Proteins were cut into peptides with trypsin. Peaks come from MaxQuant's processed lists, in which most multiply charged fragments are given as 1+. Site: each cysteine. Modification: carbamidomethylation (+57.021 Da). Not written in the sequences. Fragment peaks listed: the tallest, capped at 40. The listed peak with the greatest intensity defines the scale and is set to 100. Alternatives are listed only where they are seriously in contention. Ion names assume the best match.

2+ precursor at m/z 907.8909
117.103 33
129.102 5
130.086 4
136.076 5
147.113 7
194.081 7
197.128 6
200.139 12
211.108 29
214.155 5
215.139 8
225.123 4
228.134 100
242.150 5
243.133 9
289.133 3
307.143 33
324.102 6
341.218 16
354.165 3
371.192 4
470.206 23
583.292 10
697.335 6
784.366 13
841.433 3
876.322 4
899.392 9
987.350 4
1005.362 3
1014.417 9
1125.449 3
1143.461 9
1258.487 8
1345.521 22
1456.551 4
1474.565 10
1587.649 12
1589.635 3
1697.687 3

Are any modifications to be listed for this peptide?
No, none to report.

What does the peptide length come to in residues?
Length: 15 residues.

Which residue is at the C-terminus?
Lysine [K].

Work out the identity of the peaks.
y_1 at 147.113 | y_2 at 307.143 | y_3 at 470.206 | y_4 at 583.292 | y_5 at 697.335 | y_6 at 784.366 | y_7 at 899.392 | y_8 at 1014.417 | y_9 at 1143.461 | y_10 at 1258.487 | y_11 at 1345.521 | y_12 at 1474.565 | y_13 at 1587.649 | b_2 at 228.134 | b_3 at 341.218 | y_1-18 at 129.102 | y_1-17 at 130.086 | y_2-18 at 289.133 | y_9-18 at 1125.449 | y_12-18 at 1456.551 | y_14-18 at 1697.687 | b_2-17 at 211.108 | a_2 at 200.139 | internal QL-28 at 214.155 | internal LE-28 at 215.139 | internal LE-18 at 225.123 | internal QL at 242.150 | internal LE at 243.133 | internal YC at 324.102 | internal QLE at 371.192 | imm. Y at 136.076

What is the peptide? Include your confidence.
VQLESDEDDSNLYCK
Certainty: 0.99

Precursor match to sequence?
Taking 907.8911 as the calculated m/z, the error equals -0.2 ppm.

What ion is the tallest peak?
Identity of m/z 228.134: b_2 - the first 2 residues (VQ), charge 1+.

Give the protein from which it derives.
RING-type E3 ubiquitin transferase (LOC118268559, A0A9R0D421, Spodoptera frugiperda), residues 231 to 245.